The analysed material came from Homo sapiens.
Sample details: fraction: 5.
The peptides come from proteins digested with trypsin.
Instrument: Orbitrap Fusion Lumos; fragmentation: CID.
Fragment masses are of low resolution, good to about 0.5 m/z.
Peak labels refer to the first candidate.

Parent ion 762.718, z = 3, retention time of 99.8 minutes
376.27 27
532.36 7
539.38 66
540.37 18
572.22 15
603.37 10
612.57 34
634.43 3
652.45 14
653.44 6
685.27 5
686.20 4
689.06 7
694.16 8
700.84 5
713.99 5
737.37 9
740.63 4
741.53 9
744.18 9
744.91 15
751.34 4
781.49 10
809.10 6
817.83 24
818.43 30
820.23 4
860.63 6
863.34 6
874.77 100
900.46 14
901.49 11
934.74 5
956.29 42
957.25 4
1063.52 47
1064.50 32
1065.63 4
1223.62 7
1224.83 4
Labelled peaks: {"y1 +K(tmt)": 376.27, "y2 +Y": 539.38, "y3 +I": 652.45, "y4 +E": 781.49, "y8": 1223.62, "y8^2": 612.57, "b4": 737.37, "b5 +Y": 900.46, "b6 +Y": 1063.52, "b9^2 +PDT": 689.06, "b11^2 +EE": 817.83, "b12^2 +I": 874.77, "b13^2 +Y": 956.29, "y3-H2O": 634.43, "y8-H2O^2": 603.37, "b11-H2O^2": 809.10, "y2+i": 540.37, "y3+i": 653.44, "b6+i": 1064.50}
Proposed sequence: (tmt)-ALYC(cam)YYPDTEEIYK(tmt) (confidence 99%)
Modifications: a TMT 6/10/11-plex tag on the N-terminus, carbamidomethylation on C4 and a TMT 6/10/11-plex tag on K14
Theoretical neutral mass: 2285.1332 Da
Share of listed intensity explained: 75%
Cleavages seen: 8 of 13
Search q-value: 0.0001
Observed mass: 2285.132 Da
Residues whose order the peaks leave open: A1-C4, P7-T9